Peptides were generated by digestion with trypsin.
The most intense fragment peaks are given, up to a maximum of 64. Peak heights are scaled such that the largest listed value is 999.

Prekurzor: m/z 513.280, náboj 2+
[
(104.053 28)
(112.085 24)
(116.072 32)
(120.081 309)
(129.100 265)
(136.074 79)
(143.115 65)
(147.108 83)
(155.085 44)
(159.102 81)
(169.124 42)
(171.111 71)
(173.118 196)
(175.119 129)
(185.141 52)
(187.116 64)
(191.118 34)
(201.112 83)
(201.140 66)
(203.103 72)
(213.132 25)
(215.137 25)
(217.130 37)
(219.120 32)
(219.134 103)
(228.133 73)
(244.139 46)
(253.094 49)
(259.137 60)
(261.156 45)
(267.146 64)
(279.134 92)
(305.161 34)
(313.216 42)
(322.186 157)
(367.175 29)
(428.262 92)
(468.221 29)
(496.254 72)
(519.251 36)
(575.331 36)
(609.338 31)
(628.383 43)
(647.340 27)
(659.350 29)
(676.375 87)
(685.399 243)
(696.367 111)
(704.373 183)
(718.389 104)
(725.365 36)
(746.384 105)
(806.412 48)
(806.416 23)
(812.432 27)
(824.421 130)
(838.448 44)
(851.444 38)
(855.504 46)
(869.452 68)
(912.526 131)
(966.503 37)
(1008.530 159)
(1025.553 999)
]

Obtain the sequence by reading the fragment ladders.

The neutral mass is 1024.545 Da for the 2+ precursor at m/z 513.280.

From the C-terminus, the y series, with water plus one proton (19.018) as its origin:
y1 175.119: +156.101 = R
y2 322.186: +147.067 = F
y? 812.432: +490.246 = residues left unassigned
y? 869.452: +57.020 = G
The whole peptide (MH+) lies 156.10 above the last y ion, matching R

b series from the N-terminal end, starting value H+ (1.007):
b? 575.331: +574.324 = residues left unassigned
b? 704.373: +129.042 = E
b? 851.444: +147.071 = F
How far from the last b ion to MH+ minus water? 156.10 = R

The complement of y 812.432 lies 361.20 from b 575.331: residues left unassigned

Sequence with mass gaps: RG[361.20]EFR.

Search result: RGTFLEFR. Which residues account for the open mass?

361.20: TFL, 361.200 by calculation
Whole peptide: calculated 1024.545 Da, measured 1024.545.

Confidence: highly likely
Other candidates: RGTFIEFR - less likely
Peak assignments for the leading candidate: 175.119 y1+ +R | 322.186 y2+ +F | 812.432 y6+ | 869.452 y7+ +G | 575.331 b5+ | 704.373 b6+ +E | 851.444 b7+ +F | 305.161 y2-NH3+ | 676.375 a6+ | 1025.553 parent+ | 120.081 imm. F